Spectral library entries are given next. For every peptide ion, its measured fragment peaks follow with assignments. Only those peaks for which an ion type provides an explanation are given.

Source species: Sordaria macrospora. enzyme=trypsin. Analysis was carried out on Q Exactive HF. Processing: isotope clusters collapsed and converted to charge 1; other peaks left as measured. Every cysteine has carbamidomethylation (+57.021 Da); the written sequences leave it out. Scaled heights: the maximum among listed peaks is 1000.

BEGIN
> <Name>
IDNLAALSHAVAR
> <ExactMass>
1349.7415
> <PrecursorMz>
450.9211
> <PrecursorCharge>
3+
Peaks
mz[110.072]=106 imm H; mz[157.134]=127 internal LA-CO; mz[158.093]=363 y1-NH3; mz[175.119]=1000 y1; mz[185.129]=92 internal LA; mz[200.140]=258 internal NL-CO;
mz[201.124]=236 a2; mz[228.135]=149 internal NL; mz[229.118]=230 b2; mz[230.078]=447 internal DN; mz[246.156]=71 y2; mz[299.173]=97 internal NLA;
mz[343.161]=356 b3; mz[345.227]=91 y3; mz[414.198]=85 internal DNLA; mz[416.262]=270 y4; mz[553.322]=494 y5; mz[640.353]=866 y6;
mz[753.437]=586 y7; mz[824.475]=876 y8; mz[895.513]=903 y9; mz[1008.598]=101 y10; mz[1237.665]=82 y12
END
ID confidence: 99%